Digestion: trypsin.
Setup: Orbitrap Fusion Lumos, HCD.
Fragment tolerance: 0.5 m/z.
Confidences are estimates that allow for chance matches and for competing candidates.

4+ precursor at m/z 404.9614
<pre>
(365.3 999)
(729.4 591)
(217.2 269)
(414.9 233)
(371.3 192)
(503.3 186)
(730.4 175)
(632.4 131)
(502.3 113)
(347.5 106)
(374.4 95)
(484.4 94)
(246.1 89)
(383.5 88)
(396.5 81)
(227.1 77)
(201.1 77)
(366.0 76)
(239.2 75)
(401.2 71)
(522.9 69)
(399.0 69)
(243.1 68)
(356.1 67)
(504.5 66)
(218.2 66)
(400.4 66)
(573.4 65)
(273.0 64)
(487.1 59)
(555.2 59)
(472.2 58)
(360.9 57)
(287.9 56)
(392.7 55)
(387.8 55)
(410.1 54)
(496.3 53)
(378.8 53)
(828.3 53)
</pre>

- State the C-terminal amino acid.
  Arginine, written R.

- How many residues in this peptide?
  Length: 16 residues.

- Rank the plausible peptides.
  1) TKGTGGASEVPEEKAR (prob. 99%)

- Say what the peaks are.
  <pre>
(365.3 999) y6++
(729.4 591) y6+
(217.2 269) unknown
(414.9 233) y7++
(371.3 192) unknown
(503.3 186) y4+
(730.4 175) y6+ isotope
(632.4 131) y5+
(502.3 113) b6+
(347.5 106) unknown
(374.4 95) y3+
(484.4 94) b11-H2O++ or b6-H2O+
(246.1 89) y2+
(383.5 88) unknown
(396.5 81) unknown
(227.1 77) unknown
(201.1 77) unknown
(366.0 76) unknown
(239.2 75) unknown
(401.2 71) unknown
(522.9 69) y9++
(399.0 69) unknown
(243.1 68) unknown
(356.1 67) unknown
(504.5 66) unknown
(218.2 66) unknown
(400.4 66) unknown
(573.4 65) b7+
(273.0 64) unknown
(487.1 59) unknown
(555.2 59) unknown
(472.2 58) unknown
(360.9 57) unknown
(287.9 56) unknown
(392.7 55) unknown
(387.8 55) unknown
(410.1 54) unknown
(496.3 53) unknown
(378.8 53) unknown
(828.3 53) unknown
</pre>

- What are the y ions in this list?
  y2, y3, y4, y5, y6, y7 and y9.

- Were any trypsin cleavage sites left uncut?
  The number of missed sites is 2: after K2 and K14.